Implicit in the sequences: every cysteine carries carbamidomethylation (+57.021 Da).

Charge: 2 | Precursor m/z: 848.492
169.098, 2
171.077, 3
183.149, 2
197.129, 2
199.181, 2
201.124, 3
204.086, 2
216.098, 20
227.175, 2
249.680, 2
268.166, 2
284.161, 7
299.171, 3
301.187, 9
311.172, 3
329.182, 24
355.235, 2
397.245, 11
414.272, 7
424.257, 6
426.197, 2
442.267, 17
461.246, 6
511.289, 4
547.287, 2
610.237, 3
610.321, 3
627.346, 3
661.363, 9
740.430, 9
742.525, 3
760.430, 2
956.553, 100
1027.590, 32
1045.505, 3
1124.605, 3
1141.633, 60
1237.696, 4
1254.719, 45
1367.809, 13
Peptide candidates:
1. SGALLLNAPVVSITQGR (0.99)
Modified residues: none; Elemental formula: C74H130N22O23; Theoretical neutral mass: 1694.9679 Da; Share of listed intensity explained: 88%; Source protein: L-amino-acid oxidase (Il4i1, O09046); Location: 277-293; Precursor neutral mass: 1694.969 Da; Order taken from the database: S1-A3, P9-V10, S12-I13, T14-R17
Marked peaks:
169.098, 2 <int(AP)>
171.077, 3 <?>
183.149, 2 <?>
197.129, 2 <int(PV)>
199.181, 2 <int(LL-CO)>
201.124, 3 <int(SI)>
204.086, 2 <?>
216.098, 20 <b3>
227.175, 2 <int(LL)>
249.680, 2 <?>
268.166, 2 <int(APV)>
284.161, 7 <?>
299.171, 3 <int(LNA)>
301.187, 9 <a4>
311.172, 3 <b4-H2O>
329.182, 24 <b4>
355.235, 2 <int(GALL)>
397.245, 11 <?>
414.272, 7 <a5>
424.257, 6 <b5-H2O>
426.197, 2 <?>
442.267, 17 <b5>
461.246, 6 <y4>
511.289, 4 <?>
547.287, 2 <?>
610.237, 3 <?>
610.321, 3 <?>
627.346, 3 <?>
661.363, 9 <y6>
740.430, 9 <b8>
742.525, 3 <?>
760.430, 2 <y7>
956.553, 100 <y9>
1027.590, 32 <y10>
1045.505, 3 <?>
1124.605, 3 <y11-NH3>
1141.633, 60 <y11>
1237.696, 4 <y12-NH3>
1254.719, 45 <y12>
1367.809, 13 <y13>

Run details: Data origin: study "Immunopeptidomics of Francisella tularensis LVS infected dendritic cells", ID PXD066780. No digest: the peptides were measured without adding a protease. Instrument for these spectra: Q Exactive.